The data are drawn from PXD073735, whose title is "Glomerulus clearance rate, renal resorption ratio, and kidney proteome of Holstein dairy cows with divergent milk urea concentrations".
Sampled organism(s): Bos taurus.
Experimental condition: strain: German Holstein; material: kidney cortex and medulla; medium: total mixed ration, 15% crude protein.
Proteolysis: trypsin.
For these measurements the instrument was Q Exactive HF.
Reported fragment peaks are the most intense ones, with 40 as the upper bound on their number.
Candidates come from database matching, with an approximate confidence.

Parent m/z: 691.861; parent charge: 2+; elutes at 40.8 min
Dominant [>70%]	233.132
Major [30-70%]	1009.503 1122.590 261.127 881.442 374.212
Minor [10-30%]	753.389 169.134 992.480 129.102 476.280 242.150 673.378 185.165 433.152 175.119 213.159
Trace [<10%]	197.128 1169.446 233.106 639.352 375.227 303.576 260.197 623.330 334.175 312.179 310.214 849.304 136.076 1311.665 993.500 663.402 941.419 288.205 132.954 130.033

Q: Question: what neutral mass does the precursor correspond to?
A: M = (m/z − 1.00728) × 2 = 1381.707 Da.

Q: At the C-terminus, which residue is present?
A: Residue: arginine (R).

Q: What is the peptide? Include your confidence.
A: M[+15.9949]ILQQNYTSLR (confidence 0.99)

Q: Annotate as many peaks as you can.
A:
233.132	a2
1009.503	y8
1122.590	y9
261.127	b2
881.442	y7
374.212	b3
753.389	y6
992.480	y8-NH3
476.280	y4
242.150	int LQ
175.119	y1
197.128	b2-CH4SO
639.352	y5
310.214	b3-CH4SO
136.076	Imm-Y
288.205	y2

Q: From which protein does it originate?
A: Acyl-coenzyme A synthetase ACSM1, mitochondrial (ACSM1, Q9BEA2), residues 323 to 333.

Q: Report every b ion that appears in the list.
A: b2 and b3.

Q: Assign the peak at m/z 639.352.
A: The peak at m/z 639.352 is y5: the last 5 residues (YTSLR), charge 1+.

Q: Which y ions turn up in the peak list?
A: y1, y2, y4, y5, y6, y7, y8 and y9.